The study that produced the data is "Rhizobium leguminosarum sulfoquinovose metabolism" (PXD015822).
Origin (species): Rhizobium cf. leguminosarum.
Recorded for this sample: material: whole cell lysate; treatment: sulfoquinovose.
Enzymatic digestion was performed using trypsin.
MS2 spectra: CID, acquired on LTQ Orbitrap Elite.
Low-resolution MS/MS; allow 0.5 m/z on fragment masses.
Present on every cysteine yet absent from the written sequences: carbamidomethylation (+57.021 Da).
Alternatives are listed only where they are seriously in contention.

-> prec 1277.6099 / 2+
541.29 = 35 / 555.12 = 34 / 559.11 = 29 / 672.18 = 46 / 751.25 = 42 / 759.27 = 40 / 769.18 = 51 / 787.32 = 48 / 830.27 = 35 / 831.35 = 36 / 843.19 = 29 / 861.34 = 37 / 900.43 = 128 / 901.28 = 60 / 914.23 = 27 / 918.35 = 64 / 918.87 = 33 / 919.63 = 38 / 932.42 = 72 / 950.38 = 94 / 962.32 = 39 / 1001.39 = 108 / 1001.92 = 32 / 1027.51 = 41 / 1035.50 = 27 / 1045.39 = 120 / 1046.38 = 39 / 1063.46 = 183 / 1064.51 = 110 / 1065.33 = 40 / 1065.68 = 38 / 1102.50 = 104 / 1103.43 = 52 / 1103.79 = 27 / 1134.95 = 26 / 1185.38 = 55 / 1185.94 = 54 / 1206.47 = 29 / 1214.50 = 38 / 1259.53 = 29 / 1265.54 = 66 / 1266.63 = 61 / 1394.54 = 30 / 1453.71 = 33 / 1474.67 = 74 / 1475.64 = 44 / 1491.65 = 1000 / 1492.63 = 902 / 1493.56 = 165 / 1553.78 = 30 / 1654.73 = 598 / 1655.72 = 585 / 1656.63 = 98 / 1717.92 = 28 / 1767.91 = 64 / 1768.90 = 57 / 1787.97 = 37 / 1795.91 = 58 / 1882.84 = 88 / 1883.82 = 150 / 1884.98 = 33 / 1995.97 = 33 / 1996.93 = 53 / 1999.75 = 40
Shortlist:
  AITSGEIDIYPEYTGNAGFFFNK [near certain]
Modifications: none
Theoretical neutral mass: 2553.2064 Da
Precursor error: -0.4 ppm
Intensity explained: 73%
Protein match: ABC transporter substrate-binding protein (HLI17_33330, A0A7Y2RCG5)
Residues the ladder does not order: A1-T3, S4-E6, G15-N16, G18-F19, F20-K23
Ions assigned: [(555.12, "y4"), (830.27, "y7"), (1001.39, "y9"), (1102.50, "y10"), (1265.54, "y11"), (1394.54, "y12"), (1491.65, "y13"), (1654.73, "y14"), (1882.84, "y16"), (1995.97, "y17"), (1134.95, "y20^2"), (559.11, "b6"), (672.18, "b7"), (787.32, "b8"), (900.43, "b9"), (1063.46, "b10"), (1553.78, "b14"), (1795.91, "b17"), (1474.67, "y13-17"), (541.29, "b6-18"), (1045.39, "b10-18"), (1035.50, "a10"), (901.28, "b9 13C"), (1046.38, "b10-18 13C"), (1064.51, "b10 13C"), (1103.43, "y10 13C"), (1266.63, "y11 13C"), (1475.64, "y13-17 13C"), (1492.63, "y13 13C"), (1655.72, "y14 13C")]